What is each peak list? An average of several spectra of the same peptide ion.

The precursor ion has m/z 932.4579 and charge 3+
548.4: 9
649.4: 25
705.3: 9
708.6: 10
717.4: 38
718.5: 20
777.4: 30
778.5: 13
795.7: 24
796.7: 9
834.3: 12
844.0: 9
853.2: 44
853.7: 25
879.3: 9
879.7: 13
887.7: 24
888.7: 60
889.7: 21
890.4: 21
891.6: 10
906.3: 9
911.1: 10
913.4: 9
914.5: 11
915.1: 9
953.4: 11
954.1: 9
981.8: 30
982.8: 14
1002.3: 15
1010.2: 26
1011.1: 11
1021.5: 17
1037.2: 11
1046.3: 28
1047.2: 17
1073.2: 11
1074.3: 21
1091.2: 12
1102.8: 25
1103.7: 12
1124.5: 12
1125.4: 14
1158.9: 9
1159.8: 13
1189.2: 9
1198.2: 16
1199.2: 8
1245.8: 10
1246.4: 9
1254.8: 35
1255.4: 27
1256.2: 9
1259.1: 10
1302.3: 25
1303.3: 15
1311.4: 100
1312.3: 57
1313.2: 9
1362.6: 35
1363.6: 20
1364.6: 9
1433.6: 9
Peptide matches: {"DYAELLESVADRPDAEMLQTM[Oxidation]LLR": "almost certain, 99%"}
Mods: oxidation on M21; Theoretical neutral mass: 2794.3517 Da; Explained intensity: 57%; From protein: Ribonuclease R (rnr, P21499); Position in protein: 518-541
Labelled peaks:
548.4: 9 [y4]
649.4: 25 [y5]
705.3: 9 [b6]
708.6: 10 [unknown]
717.4: 38 [y12²⁺]
718.5: 20 [unknown]
777.4: 30 [y6]
778.5: 13 [y6 M+1]
795.7: 24 [y13²⁺]
796.7: 9 [unknown]
834.3: 12 [b7]
844.0: 9 [unknown]
853.2: 44 [y14²⁺]
853.7: 25 [unknown]
879.3: 9 [unknown]
879.7: 13 [unknown]
887.7: 24 [unknown]
888.7: 60 [y15²⁺]
889.7: 21 [unknown]
890.4: 21 [y7]
891.6: 10 [y7 M+1]
906.3: 9 [unknown]
911.1: 10 [unknown]
913.4: 9 [unknown]
914.5: 11 [unknown]
915.1: 9 [unknown]
953.4: 11 [b17²⁺]
954.1: 9 [unknown]
981.8: 30 [y17²⁺]
982.8: 14 [unknown]
1002.3: 15 [unknown]
1010.2: 26 [b18²⁺]
1011.1: 11 [unknown]
1021.5: 17 [y8]
1037.2: 11 [unknown]
1046.3: 28 [y18²⁺]
1047.2: 17 [unknown]
1073.2: 11 [unknown]
1074.3: 21 [b19²⁺]
1091.2: 12 [unknown]
1102.8: 25 [y19²⁺]
1103.7: 12 [unknown]
1124.5: 12 [b20²⁺]
1125.4: 14 [unknown]
1158.9: 9 [unknown]
1159.8: 13 [unknown]
1189.2: 9 [unknown]
1198.2: 16 [b21²⁺]
1199.2: 8 [unknown]
1245.8: 10 [unknown]
1246.4: 9 [unknown]
1254.8: 35 [b22²⁺]
1255.4: 27 [unknown]
1256.2: 9 [unknown]
1259.1: 10 [y22²⁺]
1302.3: 25 [unknown]
1303.3: 15 [unknown]
1311.4: 100 [b23²⁺]
1312.3: 57 [unknown]
1313.2: 9 [unknown]
1362.6: 35 [b12]
1363.6: 20 [b12 M+1]
1364.6: 9 [unknown]
1433.6: 9 [y12]

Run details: The origin of the sample is Escherichia coli. Fragmentation was done with CID. The fragment scans are low resolution (about ±0.5 m/z).